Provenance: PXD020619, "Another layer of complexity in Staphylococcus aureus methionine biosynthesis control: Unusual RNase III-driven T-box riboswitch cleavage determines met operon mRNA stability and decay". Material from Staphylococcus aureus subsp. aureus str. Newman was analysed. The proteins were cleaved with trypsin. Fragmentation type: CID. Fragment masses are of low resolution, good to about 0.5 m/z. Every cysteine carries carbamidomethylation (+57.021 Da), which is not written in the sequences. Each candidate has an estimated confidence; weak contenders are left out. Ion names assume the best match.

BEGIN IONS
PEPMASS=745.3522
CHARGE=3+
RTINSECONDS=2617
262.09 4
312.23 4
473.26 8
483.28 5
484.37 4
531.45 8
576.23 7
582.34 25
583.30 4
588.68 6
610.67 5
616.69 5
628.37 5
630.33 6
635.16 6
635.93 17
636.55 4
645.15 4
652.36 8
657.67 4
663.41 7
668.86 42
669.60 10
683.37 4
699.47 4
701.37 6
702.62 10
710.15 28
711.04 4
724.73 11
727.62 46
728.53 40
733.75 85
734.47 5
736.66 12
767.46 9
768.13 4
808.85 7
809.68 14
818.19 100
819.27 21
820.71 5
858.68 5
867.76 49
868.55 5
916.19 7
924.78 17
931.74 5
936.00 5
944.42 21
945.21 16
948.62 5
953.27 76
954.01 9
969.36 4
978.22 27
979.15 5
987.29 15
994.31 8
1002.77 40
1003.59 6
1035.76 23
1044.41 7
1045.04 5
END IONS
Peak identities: y2 +DK at 262.09, y5 +GKE at 576.23, y8 +ENE at 948.62, y11++ +KNL at 652.36, y12++ +N(deam) at 710.15, y13++ +D at 767.46, y14++ +T at 818.19, y15++ +V at 867.76, y16++ +N at 924.78, y17++ +G at 953.27, y17+++ at 635.93, y18++ +V at 1002.77, y18+++ at 668.86, y19+++ +T at 702.62, b7 at 701.37, b18++ at 987.29, b3-H2O at 312.23, b5-H2O at 483.28, b6-H2O at 582.34, b7-H2O at 683.37, b18-H2O++ at 978.22, b19-H2O++ at 1035.76, y17-NH3++ or y17-H2O++ at 944.42
First choice: ETVGNVTDN(deam)KNLENEGKEDK, 60%; alternatively ETVGNVTDNKN(deam)LENEGKEDK, 35%
The fragments leave the site open.
Measured neutral mass: 2233.035 Da